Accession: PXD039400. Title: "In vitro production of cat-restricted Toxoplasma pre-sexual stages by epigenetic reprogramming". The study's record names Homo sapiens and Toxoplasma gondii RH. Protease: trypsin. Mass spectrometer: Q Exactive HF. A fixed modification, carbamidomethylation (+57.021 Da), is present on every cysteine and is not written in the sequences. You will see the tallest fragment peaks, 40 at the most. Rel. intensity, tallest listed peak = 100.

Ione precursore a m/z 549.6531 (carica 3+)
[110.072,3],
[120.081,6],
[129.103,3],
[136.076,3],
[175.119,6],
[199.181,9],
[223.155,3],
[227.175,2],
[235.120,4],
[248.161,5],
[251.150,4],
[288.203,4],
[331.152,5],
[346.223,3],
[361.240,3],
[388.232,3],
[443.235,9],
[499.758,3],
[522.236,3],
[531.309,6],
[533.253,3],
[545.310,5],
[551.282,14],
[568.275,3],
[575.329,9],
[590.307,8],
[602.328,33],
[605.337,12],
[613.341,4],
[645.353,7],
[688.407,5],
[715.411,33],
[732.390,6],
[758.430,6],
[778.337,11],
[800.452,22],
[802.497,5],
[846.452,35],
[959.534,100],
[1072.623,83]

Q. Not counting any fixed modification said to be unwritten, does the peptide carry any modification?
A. Nope.

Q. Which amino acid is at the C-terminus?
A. It is arginine (R).

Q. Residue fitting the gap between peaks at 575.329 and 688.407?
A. The step is 113.078; leucine or isoleucine (L/I) has residue mass 113.084 and matches it.

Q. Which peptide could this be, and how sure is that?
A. LINPHLLMLGQELR
Confidence: 99%

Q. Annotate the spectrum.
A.
ion	m/z
Imm-H	110.072
y1	175.119
a2	199.181
internal HL-CO	223.155
b2	227.175
internal PH	235.120
internal HL	251.150
y2	288.203
y4	545.310
b5	575.329
y5	602.328
y10^2	605.337
y11-NH3^2	645.353
b6	688.407
y6	715.411
y13-H2O^2	758.430
y7	846.452
y8	959.534
y9	1072.623

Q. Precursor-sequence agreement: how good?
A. Since the calculated m/z is 549.6519, the error works out to +2.2 ppm.

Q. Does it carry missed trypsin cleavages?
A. Missed sites: 0.